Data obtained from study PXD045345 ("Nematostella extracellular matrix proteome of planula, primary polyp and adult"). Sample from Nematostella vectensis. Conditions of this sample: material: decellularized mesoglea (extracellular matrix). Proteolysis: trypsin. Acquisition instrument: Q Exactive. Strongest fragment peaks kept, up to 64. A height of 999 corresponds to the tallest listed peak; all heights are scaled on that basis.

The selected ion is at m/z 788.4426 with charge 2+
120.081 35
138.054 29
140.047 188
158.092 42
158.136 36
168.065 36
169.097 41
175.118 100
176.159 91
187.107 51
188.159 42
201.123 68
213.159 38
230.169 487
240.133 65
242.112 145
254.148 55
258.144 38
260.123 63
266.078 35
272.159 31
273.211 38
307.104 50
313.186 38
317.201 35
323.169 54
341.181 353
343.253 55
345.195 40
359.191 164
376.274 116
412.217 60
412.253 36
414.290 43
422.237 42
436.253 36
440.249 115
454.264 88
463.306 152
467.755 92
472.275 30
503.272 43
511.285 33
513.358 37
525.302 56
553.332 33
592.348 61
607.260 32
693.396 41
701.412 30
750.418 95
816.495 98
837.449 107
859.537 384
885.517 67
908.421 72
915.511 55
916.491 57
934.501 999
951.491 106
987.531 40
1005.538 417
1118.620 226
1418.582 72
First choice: VSATVIAPSGTESK(tmt)
Posterior probability: 99%
Other contenders: none in contention
Mods: a TMT 6/10/11-plex tag on K14
Molecular formula: C65[13C]4H119N16[15N]O24
Calculated mass: 1574.8718 Da
Precursor error: -0.8 ppm
Matched intensity: 64%
From protein: Calponin-homology (CH) domain-containing protein (NEMVEDRAFT_v1g239614, A7RNL3)
Residues: 3114-3127
Order taken from the database: V1-S2
Fragment assignments: 169.097 -> b2-H2O; 187.107 -> b2; 201.123 -> internal-TV; 213.159 -> internal-VI; 230.169 -> intact tag; 240.133 -> b3-H2O; 242.112 -> internal-PSG; 254.148 -> internal-ATV-H2O; 258.144 -> b3; 260.123 -> internal-SAT; 272.159 -> internal-ATV; 341.181 -> b4-H2O; 359.191 -> b4; 376.274 -> y1; 440.249 -> b5-H2O; 463.306 -> y2; 467.755 -> y7 2+; 503.272 -> y8 2+; 553.332 -> b6-H2O; 592.348 -> y3; 693.396 -> y4; 750.418 -> y5; 837.449 -> y6; 916.491 -> y7-H2O; 934.501 -> y7; 987.531 -> y8-H2O; 1005.538 -> y8; 1118.620 -> y9